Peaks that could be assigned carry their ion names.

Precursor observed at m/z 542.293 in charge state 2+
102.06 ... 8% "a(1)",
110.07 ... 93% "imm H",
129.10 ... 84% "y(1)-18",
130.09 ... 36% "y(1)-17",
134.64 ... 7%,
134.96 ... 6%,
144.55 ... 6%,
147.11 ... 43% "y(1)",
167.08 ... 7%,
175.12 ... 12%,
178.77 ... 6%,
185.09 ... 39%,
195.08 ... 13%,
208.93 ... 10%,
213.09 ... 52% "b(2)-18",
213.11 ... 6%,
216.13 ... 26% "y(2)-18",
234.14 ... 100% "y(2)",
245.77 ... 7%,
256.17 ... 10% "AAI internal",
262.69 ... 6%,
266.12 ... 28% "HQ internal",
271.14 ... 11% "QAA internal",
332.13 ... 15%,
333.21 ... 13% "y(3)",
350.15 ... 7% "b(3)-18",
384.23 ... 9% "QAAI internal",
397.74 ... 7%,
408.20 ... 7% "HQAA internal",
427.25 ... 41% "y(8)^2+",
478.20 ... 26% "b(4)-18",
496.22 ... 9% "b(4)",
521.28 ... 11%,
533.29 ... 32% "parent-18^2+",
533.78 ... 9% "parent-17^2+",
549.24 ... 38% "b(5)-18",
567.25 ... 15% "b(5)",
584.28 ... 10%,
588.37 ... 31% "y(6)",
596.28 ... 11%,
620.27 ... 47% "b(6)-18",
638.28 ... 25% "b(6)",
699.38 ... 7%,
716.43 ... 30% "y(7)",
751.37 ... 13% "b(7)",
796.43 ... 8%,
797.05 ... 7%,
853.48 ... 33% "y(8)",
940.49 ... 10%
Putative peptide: (+42.01)-STHQAAIVSK [0.85]
Mods: acetylation on the N-terminus
Elemental formula: C46H78N14O16
Theoretical neutral mass: 1082.5720 Da
Share of listed intensity explained: 81%
Bonds covered: 8 of 9
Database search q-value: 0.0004
From protein: Caldesmon (CALD1, Q05682)
Position in protein: 665-674
Order taken from the database: S1-T2

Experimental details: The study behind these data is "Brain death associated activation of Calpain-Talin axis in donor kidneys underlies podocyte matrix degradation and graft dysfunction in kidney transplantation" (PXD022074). Taxon: Homo sapiens. The sample was digested using trypsin. Measurements were performed with Q Exactive HF as the instrument.